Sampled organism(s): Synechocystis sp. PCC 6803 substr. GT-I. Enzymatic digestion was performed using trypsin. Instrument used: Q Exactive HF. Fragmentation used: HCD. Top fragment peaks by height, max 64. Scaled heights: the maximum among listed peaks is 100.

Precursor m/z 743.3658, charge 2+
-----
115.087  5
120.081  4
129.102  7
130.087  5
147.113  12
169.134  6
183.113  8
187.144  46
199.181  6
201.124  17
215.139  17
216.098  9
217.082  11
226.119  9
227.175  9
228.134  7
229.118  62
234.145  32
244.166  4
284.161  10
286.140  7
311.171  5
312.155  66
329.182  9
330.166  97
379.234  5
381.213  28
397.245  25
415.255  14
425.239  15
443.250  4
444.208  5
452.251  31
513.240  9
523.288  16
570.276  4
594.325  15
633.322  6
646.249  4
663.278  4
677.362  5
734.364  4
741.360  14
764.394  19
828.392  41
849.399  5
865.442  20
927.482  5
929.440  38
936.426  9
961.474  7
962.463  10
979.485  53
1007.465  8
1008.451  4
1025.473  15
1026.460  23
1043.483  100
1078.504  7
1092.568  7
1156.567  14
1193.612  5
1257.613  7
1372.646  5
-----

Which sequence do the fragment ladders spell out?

The precursor has m/z 743.3658 and charge 2+, which gives a neutral mass of 1484.717 Da.

y ladder, starting at 19.018 for water plus a proton, read from the C-terminus:
y1 147.113: +128.095 = K
y2 234.145: +87.032 = S
y3 381.213: +147.068 = F
y4 452.251: +71.038 = A
y5 523.288: +71.037 = A
y6 594.325: +71.037 = A
y7 741.360: +147.035 = M(+15.99)
y8 828.392: +87.032 = S
y9 929.440: +101.048 = T
y10 1043.483: +114.043 = N
y11 1156.567: +113.084 = L/I
y12 1257.613: +101.046 = T
y13 1372.646: +115.033 = D
From the final y ion to the whole peptide (MH+): 113.08 = L/I

b series, reading in from the N-terminus, initial value a proton (1.007):
b2 229.118: +228.111 = a gap consistent with D + L/I, or E + V, or M + P
b3 330.166: +101.048 = T
b4 443.250: +113.084 = L/I

The peptide LDTINTSM(ox)AAAFSK is the match, with a theoretical mass of 1484.718 Da. The ladders do not distinguish L from I.

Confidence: confident, 99%
Fragment matches: 120.081 imm(F) | 129.102 y1-H2O+ | 130.087 y1-NH3+ | 147.113 y1+ | 187.144 internal TI-CO | 201.124 a2+ | 215.139 internal TI | 216.098 internal NT | 217.082 internal DT | 228.134 internal IN | 229.118 b2+ | 234.145 y2+ | 311.171 internal TIN-H2O | 312.155 b3-H2O+ | 329.182 internal TIN | 330.166 b3+ | 381.213 y3+ | 415.255 a4+ | 425.239 b4-H2O+ | 443.250 b4+ | 444.208 internal DTIN | 452.251 y4+ | 513.240 y10-H2O++ | 523.288 y5+ | 570.276 y11-NH3++ | 594.325 y6+ | 677.362 y7-CH4SO+ | 734.364 precursor-H2O++ | 741.360 y7+ | 764.394 y8-CH4SO+ | 828.392 y8+ | 865.442 y9-CH4SO+ | 929.440 y9+ | 979.485 y10-CH4SO+ | 1025.473 y10-H2O+ | 1026.460 y10-NH3+ | 1043.483 y10+ | 1092.568 y11-CH4SO+ | 1156.567 y11+ | 1193.612 y12-CH4SO+ | 1257.613 y12+ | 1372.646 y13+